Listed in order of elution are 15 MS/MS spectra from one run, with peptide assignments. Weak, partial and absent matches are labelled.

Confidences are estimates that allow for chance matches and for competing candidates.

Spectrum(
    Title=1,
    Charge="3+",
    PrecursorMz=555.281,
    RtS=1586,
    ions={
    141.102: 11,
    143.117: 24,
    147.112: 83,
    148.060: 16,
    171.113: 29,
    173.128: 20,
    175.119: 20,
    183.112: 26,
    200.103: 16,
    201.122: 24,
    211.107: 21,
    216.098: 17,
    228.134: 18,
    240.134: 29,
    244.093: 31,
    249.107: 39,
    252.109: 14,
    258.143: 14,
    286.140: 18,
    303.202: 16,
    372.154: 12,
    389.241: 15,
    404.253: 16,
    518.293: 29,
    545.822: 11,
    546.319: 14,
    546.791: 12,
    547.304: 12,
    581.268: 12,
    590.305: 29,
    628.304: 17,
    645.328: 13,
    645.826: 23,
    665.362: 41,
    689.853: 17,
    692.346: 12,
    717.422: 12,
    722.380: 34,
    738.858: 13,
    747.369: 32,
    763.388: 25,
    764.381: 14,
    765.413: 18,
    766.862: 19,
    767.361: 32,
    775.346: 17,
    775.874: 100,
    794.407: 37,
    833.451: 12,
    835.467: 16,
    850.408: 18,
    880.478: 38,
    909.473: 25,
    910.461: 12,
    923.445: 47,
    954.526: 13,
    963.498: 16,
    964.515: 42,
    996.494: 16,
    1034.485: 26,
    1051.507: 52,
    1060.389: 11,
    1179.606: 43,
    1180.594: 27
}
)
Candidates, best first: not identified

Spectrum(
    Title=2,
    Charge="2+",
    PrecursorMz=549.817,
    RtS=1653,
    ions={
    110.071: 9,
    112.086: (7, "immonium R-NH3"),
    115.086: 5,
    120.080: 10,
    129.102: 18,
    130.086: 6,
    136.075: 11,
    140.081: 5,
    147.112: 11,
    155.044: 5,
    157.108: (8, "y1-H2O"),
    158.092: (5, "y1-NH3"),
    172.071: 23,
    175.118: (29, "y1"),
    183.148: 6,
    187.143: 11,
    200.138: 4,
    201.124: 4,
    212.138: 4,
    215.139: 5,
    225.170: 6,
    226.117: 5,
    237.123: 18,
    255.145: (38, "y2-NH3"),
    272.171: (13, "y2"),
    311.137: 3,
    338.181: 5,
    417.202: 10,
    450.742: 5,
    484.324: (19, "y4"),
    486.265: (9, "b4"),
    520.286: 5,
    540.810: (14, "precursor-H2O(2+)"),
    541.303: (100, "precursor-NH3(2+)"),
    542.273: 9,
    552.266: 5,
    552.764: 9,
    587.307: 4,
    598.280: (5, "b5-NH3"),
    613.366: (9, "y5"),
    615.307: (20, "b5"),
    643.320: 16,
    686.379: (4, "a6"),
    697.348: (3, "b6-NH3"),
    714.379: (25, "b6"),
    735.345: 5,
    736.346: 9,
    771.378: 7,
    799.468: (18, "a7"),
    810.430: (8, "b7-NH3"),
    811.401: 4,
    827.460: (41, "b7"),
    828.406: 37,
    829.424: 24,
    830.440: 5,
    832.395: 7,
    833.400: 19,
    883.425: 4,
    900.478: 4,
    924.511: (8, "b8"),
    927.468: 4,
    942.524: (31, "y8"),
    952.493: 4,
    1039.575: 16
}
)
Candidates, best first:
- RVSE(+14.02)EVLPR | 0.85
Theoretical neutral mass: 1097.6193 Da; Cleavages seen: 6 of 8; Order taken from the database: V2-E4

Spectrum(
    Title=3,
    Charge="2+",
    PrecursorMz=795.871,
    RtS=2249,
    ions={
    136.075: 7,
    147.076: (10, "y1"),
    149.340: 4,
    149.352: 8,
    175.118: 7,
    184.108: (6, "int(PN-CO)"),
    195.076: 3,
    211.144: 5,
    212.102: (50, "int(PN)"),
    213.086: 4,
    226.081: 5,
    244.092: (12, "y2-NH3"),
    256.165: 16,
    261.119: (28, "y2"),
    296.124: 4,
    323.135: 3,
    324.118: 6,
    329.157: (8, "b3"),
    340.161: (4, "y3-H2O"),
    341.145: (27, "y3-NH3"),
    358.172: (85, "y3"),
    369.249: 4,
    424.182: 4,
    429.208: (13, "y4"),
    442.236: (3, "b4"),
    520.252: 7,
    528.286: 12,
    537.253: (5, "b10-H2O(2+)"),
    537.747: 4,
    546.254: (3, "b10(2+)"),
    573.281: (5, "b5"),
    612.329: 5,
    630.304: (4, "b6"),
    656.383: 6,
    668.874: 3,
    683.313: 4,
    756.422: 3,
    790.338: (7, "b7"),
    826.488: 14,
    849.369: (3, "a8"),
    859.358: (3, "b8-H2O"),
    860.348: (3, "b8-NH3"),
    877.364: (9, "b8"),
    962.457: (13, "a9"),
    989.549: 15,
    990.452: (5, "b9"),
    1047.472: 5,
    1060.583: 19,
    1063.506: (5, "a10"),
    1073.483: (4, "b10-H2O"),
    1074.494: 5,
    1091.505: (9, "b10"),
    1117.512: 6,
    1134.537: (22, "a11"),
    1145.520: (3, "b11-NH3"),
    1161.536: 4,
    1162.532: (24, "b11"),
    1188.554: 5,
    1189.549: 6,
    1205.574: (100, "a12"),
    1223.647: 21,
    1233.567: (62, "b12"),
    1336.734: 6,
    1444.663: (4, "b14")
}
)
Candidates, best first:
- RGDLMGC(+57.02)SITAAPNQ | 0.99
Theoretical neutral mass: 1589.7290 Da; Cleavages seen: 12 of 14; Order taken from the database: R1-D3

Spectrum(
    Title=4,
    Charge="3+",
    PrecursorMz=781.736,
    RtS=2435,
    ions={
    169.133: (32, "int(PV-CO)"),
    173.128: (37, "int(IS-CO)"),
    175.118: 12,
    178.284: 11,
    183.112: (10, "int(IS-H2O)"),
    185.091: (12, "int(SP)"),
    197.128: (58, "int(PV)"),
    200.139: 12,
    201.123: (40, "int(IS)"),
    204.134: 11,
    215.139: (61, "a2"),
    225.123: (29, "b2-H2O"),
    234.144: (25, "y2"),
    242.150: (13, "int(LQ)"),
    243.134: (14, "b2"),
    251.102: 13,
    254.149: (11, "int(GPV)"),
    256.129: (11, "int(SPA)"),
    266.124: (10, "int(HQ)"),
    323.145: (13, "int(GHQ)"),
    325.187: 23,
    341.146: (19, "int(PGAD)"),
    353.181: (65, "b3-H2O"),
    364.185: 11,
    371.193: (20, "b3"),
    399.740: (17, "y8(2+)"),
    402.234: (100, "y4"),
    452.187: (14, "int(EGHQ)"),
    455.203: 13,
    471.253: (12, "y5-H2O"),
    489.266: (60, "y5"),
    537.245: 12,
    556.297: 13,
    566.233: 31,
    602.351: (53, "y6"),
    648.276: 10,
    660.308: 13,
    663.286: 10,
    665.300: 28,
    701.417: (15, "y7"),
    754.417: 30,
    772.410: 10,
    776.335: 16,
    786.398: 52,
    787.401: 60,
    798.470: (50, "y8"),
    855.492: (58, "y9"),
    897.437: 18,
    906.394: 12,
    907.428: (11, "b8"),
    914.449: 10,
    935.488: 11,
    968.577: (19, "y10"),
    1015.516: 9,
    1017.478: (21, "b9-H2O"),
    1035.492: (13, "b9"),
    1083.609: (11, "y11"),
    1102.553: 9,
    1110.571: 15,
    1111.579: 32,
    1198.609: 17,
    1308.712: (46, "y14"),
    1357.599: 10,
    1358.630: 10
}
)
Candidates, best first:
- Q(+0.98)LQVNEGHQPGADLGPVISPASK | 0.90
- QLQ(+0.98)VNEGHQPGADLGPVISPASK | 0.05
The site of the modification is ambiguous.
Theoretical neutral mass: 2342.1866 Da; Cleavages seen: 13 of 22; Order taken from the database: Q1-L2, V4-H8, P10-A12, P20-A21, S22-K23

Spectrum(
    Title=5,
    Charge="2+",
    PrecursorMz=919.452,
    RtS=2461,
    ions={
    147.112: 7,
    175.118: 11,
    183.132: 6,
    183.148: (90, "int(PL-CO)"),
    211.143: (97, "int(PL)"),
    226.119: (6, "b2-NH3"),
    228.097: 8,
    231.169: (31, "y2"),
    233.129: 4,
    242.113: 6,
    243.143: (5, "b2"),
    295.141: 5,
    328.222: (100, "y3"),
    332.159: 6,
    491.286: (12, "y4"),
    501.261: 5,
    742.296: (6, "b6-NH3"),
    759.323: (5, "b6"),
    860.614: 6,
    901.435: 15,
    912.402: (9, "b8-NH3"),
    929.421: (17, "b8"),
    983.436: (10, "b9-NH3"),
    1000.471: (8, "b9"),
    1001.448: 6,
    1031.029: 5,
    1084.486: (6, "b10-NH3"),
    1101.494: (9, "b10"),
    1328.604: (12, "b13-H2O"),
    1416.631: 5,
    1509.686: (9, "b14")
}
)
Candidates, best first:
- NKNNQC(+57.02)GIATSASYPLV with an M+1 precursor | 0.99
Theoretical neutral mass: 1835.8836 Da; Cleavages seen: 8 of 16; Order taken from the database: N1-K2, N3-C6, G7-I8, S11-S13, L16-V17

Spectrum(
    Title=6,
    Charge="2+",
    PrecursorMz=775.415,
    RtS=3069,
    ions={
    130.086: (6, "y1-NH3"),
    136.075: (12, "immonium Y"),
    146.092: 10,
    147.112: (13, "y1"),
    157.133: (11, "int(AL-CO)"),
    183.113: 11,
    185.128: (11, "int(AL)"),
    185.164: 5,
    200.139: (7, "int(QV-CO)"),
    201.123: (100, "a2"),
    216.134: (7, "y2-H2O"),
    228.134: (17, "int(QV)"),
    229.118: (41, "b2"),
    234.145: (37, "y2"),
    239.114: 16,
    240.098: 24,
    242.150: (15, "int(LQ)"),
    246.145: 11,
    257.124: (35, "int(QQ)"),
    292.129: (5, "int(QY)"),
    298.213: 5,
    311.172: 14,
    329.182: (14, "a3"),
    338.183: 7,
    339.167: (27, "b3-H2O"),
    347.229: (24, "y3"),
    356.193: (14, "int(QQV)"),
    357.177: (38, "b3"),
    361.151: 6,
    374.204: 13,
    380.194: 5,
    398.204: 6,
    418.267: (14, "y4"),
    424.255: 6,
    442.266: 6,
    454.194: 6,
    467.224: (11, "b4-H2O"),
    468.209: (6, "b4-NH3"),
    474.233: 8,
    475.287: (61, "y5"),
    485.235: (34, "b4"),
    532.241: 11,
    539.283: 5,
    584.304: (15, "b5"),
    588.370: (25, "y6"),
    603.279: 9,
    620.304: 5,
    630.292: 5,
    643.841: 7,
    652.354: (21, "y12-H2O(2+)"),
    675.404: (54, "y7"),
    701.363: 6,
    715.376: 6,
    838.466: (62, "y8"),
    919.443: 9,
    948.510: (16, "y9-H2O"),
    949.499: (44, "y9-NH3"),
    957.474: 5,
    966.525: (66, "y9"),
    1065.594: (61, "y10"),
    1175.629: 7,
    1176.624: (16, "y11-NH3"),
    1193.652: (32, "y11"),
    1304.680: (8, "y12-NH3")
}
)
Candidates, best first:
- N(+0.98)LQQVQYSIGALSK | 0.95
Theoretical neutral mass: 1548.8148 Da; Cleavages seen: 12 of 13; Order taken from the database: N1-L2

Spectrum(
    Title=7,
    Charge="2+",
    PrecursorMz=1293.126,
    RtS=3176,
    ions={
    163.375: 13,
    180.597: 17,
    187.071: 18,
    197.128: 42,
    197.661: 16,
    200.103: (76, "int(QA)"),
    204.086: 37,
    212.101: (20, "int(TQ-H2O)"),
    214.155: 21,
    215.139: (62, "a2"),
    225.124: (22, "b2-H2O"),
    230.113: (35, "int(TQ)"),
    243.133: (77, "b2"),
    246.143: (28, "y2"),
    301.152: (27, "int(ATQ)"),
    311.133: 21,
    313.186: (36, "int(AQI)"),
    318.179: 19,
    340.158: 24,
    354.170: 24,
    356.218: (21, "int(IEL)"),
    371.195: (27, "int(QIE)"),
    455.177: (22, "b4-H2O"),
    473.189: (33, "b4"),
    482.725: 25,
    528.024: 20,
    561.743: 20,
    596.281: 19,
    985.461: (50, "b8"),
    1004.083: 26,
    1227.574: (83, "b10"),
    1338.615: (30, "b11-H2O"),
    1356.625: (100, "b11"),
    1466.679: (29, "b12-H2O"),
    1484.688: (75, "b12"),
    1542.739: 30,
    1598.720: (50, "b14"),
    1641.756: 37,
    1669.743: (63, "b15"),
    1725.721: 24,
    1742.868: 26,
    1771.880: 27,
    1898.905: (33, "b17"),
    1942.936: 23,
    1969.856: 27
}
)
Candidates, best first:
- ELDDLNERLEEQGGATQAQIELN | 0.90
Theoretical neutral mass: 2584.2253 Da; Cleavages seen: 10 of 22; Order taken from the database: E1-L2, L5-R8, L9-E10, T16-Q17, A18-E21, L22-N23

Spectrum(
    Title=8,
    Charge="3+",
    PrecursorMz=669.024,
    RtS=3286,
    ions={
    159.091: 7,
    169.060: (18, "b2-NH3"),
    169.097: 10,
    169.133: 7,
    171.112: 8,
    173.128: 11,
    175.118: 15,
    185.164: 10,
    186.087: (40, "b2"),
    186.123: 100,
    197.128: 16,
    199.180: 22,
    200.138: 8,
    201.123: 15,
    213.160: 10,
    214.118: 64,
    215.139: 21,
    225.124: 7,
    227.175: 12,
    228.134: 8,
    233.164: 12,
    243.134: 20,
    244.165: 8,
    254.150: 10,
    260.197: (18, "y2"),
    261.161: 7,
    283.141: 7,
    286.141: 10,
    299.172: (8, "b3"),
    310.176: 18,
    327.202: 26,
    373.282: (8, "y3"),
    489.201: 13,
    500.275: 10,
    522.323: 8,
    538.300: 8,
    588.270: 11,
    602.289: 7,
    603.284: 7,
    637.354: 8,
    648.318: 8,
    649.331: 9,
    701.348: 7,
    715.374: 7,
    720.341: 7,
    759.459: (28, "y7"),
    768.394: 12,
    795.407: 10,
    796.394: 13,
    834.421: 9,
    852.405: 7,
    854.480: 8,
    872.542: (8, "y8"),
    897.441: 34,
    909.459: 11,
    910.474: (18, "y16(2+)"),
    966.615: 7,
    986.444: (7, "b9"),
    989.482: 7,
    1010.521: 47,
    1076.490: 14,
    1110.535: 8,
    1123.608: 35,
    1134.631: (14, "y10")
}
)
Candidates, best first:
- GQLEEEGKDFLGN(+0.98)TLIIK | 0.85
Theoretical neutral mass: 2004.0415 Da; Cleavages seen: 8 of 17; Order taken from the database: G1-Q2, E4-K8, G12-L15, I17-K18

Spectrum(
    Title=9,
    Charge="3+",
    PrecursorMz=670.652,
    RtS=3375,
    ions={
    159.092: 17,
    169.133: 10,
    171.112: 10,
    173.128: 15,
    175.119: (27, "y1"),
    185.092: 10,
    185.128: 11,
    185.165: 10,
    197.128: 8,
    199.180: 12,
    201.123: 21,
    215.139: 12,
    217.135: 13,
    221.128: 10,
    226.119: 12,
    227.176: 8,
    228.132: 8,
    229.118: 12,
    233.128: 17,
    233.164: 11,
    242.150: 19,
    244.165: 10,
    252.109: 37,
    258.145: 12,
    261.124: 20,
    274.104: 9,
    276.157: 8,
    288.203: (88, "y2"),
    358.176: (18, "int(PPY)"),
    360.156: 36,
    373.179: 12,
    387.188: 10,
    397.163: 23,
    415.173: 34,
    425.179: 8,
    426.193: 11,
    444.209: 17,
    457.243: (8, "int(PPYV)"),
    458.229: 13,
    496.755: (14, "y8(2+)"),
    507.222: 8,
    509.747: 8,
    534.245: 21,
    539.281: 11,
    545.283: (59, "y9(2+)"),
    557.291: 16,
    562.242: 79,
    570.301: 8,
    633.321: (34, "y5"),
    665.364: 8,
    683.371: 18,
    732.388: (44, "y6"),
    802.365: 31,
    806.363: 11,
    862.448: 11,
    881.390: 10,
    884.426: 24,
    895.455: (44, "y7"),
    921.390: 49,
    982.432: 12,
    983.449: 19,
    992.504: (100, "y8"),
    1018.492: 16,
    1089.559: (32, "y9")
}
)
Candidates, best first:
- HVYFPC(+57.02)DPPYVTDELR with an M+2 precursor | 0.90
Theoretical neutral mass: 2006.9196 Da; Cleavages seen: 7 of 15; Order taken from the database: H1-D7, T12-E14

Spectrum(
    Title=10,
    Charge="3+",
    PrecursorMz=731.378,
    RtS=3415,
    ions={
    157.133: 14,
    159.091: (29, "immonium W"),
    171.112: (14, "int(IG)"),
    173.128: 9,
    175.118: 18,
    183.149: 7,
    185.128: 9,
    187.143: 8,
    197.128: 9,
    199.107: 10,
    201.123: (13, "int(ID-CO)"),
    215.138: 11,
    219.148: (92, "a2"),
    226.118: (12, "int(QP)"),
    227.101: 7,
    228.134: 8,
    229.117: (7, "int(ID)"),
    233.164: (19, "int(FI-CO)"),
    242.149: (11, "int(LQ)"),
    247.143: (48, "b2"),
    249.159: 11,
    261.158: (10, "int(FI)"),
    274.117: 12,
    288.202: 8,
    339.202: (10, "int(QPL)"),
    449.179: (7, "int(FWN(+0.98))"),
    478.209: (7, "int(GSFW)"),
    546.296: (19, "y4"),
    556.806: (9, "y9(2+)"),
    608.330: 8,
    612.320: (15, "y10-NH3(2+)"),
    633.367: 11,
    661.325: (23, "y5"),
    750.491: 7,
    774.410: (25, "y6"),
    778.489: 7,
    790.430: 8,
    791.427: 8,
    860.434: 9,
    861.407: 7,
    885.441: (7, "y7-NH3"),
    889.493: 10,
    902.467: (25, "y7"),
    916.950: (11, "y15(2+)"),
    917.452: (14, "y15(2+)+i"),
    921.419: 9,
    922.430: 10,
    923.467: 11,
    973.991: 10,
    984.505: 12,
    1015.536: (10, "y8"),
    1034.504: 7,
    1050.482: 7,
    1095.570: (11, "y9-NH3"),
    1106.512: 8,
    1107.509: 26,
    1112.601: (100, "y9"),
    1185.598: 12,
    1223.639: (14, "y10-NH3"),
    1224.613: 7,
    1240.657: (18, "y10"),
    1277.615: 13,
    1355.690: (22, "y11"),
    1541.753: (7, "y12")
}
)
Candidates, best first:
- VFIGSFWN(+0.98)QPLQIDENRK | 0.98
Theoretical neutral mass: 2191.1062 Da; Cleavages seen: 11 of 17; Order taken from the database: V1-F2, G4-F6, E15-K18

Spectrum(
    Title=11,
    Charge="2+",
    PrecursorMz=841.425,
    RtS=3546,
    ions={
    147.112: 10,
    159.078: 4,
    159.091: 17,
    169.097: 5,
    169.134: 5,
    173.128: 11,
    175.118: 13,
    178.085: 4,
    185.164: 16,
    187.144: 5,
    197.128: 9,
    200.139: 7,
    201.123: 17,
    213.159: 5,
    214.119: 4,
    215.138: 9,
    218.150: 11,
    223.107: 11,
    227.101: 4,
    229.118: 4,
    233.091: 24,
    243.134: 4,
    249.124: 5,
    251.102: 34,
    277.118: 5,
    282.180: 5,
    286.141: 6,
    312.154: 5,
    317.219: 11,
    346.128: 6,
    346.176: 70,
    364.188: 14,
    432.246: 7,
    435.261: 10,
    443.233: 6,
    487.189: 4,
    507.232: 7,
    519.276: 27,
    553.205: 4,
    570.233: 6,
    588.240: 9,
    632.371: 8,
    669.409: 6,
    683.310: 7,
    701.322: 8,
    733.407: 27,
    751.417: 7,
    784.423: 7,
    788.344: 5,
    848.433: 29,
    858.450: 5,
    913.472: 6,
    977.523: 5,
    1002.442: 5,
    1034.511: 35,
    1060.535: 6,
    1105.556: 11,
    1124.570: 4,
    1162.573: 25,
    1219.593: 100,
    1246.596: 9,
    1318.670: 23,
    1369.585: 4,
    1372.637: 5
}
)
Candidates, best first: unidentified

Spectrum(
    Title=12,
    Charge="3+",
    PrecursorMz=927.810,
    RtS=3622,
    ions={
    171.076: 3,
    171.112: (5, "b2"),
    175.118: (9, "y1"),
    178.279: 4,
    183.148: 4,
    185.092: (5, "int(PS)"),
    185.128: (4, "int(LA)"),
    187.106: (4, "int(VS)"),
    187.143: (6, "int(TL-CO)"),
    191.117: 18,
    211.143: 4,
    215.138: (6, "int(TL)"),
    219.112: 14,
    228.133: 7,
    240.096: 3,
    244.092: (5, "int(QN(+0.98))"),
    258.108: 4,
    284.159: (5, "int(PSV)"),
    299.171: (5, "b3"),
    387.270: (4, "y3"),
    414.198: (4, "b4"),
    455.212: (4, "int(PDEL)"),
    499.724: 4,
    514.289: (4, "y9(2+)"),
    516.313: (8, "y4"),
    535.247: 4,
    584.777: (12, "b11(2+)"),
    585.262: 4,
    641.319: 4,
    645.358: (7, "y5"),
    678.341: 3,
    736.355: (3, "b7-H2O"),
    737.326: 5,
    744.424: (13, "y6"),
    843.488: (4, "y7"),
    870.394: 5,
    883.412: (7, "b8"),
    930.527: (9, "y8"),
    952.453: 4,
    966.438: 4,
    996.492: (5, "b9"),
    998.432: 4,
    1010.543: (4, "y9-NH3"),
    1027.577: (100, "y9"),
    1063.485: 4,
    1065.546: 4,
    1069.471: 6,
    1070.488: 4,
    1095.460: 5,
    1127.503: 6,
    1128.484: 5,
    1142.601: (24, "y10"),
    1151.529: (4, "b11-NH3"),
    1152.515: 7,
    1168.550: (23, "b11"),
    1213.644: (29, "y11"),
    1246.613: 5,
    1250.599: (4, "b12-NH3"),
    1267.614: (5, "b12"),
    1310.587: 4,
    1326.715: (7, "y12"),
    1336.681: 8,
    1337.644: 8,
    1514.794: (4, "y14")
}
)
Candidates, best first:
- VAQN(+0.98)KPDELGDVSTLADPSVVEEIVR | 0.98
Theoretical neutral mass: 2780.4080 Da; Cleavages seen: 18 of 25; Order taken from the database: V1-A2, K5-E8, G10-D11, S13-T14, I24-V25

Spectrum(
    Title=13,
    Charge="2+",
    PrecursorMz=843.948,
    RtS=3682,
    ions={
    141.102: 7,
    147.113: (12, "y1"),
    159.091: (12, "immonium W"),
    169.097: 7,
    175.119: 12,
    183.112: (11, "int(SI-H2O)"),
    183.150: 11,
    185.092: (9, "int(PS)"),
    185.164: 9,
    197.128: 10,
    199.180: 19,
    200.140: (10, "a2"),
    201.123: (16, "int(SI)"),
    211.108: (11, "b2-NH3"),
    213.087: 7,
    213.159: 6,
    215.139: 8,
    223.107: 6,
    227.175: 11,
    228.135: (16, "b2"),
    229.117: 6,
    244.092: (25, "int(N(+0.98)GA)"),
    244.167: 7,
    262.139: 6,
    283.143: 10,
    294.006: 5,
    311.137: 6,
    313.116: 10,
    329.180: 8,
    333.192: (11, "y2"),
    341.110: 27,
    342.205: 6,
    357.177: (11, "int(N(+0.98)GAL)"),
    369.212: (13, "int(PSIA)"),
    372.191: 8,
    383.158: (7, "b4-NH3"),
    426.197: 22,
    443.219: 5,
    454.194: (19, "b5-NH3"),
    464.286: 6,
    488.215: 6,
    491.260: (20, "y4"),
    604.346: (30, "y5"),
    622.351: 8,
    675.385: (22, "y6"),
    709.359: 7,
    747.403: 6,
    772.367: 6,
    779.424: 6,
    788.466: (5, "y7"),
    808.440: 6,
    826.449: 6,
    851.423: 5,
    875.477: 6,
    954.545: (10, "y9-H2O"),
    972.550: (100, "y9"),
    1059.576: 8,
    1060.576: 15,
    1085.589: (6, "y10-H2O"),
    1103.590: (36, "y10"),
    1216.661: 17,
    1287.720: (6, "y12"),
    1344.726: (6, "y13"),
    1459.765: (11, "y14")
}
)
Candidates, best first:
- LNN(+0.98)GALMPSIALGTWK | 0.90
Theoretical neutral mass: 1685.8811 Da; Cleavages seen: 11 of 15; Order taken from the database: L1-N2, A5-L6, P8-S9, G13-T14

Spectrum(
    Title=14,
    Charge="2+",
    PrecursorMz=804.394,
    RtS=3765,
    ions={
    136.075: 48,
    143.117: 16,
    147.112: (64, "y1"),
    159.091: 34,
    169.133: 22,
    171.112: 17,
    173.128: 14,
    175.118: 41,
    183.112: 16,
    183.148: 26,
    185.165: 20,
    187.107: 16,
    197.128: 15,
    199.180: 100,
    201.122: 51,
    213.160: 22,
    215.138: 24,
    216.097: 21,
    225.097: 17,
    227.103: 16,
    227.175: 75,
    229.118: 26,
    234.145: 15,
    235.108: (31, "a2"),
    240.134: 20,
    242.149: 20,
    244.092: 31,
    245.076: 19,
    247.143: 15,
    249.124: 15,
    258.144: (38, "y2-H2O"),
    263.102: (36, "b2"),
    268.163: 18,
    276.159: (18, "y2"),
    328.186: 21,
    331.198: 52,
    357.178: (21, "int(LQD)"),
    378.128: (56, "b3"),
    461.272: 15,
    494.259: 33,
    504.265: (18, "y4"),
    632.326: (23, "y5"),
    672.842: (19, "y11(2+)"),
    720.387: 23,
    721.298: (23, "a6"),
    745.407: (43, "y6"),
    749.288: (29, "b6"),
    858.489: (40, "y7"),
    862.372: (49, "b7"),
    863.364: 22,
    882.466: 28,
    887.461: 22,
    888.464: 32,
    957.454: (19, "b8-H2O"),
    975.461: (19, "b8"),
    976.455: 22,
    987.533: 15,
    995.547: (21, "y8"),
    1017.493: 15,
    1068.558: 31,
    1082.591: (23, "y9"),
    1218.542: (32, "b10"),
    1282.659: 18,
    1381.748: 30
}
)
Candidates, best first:
- FDDFSHLLQDLEK with an M+1 precursor | 0.99
Theoretical neutral mass: 1605.7675 Da; Cleavages seen: 11 of 12; Order taken from the database: F1-D2

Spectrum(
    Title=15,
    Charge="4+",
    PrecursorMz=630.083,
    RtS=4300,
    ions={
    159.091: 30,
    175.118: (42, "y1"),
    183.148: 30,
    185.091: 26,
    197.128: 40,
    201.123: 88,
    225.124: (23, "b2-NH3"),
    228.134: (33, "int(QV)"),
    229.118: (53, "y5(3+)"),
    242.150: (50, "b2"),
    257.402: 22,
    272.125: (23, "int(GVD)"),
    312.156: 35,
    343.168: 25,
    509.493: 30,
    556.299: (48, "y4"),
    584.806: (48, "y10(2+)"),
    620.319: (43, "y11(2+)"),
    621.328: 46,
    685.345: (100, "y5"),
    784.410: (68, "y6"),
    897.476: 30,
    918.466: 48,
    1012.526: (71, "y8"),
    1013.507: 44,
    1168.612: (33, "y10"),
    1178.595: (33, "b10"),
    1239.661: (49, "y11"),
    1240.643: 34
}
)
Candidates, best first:
- LQVEHPITEMVAGVDLVEHMIR with an M+1 precursor | 0.90
Theoretical neutral mass: 2515.2927 Da; Cleavages seen: 9 of 21; Order taken from the database: L1-Q2, V3-M10, G13-V14, D15-L16, H19-I21

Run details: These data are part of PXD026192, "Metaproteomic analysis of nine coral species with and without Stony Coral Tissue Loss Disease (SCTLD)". The sample was digested using trypsin. Acquisition instrument: Orbitrap Fusion Lumos.